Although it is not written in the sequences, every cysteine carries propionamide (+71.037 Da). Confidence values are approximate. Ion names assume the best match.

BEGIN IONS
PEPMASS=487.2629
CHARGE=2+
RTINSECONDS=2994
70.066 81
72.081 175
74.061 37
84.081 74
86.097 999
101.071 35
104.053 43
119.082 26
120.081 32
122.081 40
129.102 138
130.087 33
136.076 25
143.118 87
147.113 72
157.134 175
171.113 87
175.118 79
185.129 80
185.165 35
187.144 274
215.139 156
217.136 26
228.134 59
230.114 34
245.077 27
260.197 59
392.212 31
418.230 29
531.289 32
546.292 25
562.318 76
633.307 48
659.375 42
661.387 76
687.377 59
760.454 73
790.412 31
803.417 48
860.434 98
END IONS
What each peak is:
imm K-NH3: 84.081
imm L/I: 86.097
y1-H2O: 129.102
y1-NH3: 130.087
a2: 143.118
y1: 147.113
b2: 171.113
b3: 228.134
internal-DE: 245.077
y2: 260.197
y5: 633.307
y7: 803.417
y8: 860.434
Top candidate: LGGLDEELK
Reliability: 99%
Chemical formula: C42H72N10O16
Intensity explained: 50%
Protein match: V-type proton ATPase subunit C (PANT1444_LOCUS6060, A0A7S0ECA4)
Residues: 122-130
Observed mass: 972.511 Da
Another precursor seems to contribute: TLVVGLGSTK/2 at m/z 487.80, with b2 215.139, y4 392.212, y6 562.318, y7 661.387, y8 760.454

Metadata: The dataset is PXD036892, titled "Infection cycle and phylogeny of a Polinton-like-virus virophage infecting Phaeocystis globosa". The study isolates and characterises a virophage (PgVV-14T) that co-infects the alga Phaeocystis globosa together with the giant virus PgV-14T. Proteomics was done on purified viral particles, a virophage-only lysate, and infected versus control cells at early, middle and late infection (4, 6 and 8 h). Conditions of this sample: method: Q Exactive HF. The protease here was trypsin. Ions fragmented via HCD.